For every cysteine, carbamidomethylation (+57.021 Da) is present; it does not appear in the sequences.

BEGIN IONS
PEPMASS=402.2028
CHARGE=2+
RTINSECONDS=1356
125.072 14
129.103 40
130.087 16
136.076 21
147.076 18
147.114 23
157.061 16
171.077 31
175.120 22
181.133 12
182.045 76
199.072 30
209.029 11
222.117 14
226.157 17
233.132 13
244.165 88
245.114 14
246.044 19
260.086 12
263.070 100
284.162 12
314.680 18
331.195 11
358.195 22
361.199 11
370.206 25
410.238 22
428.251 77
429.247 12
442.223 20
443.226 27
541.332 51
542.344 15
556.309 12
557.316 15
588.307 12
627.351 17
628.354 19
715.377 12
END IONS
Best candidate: DM[Oxidation]IPSPK
P(correct): 99%
Elemental formula: C34H58N8O12S
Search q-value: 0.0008
Protein match: 2,3-bisphosphoglycerate-independent phosphoglycerate mutase (AO090005001300, Q2UQD0)
Protein positions: 363-369
Taxon: Aspergillus oryzae
Peak assignments:
129.10 → y1-18
130.09 → y1-17
147.11 → y1
199.07 → b2-64
226.16 → y2-18
244.17 → y2
263.07 → b2
331.20 → y3
370.21 → precursor-64(2+)
410.24 → y4-18
428.25 → y4
541.33 → y5

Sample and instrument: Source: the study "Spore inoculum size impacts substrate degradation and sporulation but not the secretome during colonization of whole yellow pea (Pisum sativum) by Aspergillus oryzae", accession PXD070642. Species listed for the study: Lathyrus oleraceus and Aspergillus oryzae RIB40. Experimental condition: material: aqueous extract of colonized pea; time: 7 days; medium: whole yellow pea (solid-state fermentation). Proteolysis was carried out with trypsin. Acquired on Orbitrap Exploris 480.